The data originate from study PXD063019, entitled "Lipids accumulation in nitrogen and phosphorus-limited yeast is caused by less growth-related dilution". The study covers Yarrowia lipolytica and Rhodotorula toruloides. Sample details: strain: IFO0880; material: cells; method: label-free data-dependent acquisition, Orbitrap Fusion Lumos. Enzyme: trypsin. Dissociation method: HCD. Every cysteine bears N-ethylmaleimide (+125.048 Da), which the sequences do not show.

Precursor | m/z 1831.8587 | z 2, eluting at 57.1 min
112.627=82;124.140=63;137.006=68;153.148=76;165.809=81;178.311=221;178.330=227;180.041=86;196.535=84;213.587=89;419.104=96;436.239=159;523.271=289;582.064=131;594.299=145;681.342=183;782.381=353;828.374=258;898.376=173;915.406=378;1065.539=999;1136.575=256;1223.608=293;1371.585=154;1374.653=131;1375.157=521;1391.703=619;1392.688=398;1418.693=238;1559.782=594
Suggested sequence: DLLDDANASPSGSGASTPATSSTPAPASAPSVTSASSTTK 90%
Modifications: none | Elemental formula: C149H244N42O65 | Calculated monoisotopic mass: 3661.7079 Da | Precursor mass error: -1.4 ppm | Intensity explained: 67% | Bonds covered: 13 of 39 | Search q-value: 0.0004 | From protein: Activator of Hsp90 ATPase (FGENESH: predicted gene_7.388, A0A0K3CHM7) | Taxon: Rhodotorula toruloides | Measured neutral mass: 3661.703 Da | Order not fixed by the main ion series: D1-A8, P10-A15, S16-T23, P24-A25, P26-A27, P30-V32, S37-K40
Identified fragments:
y11 1065.539
y15 1391.703
y17 1559.782
b9 915.406
y8 782.381
y13 1223.608
y5 523.271
b8 828.374
y12 1136.575
y7 681.342
b9-17 898.376
y4 436.239
b15 1371.585
y6 594.299
y31^2 1374.653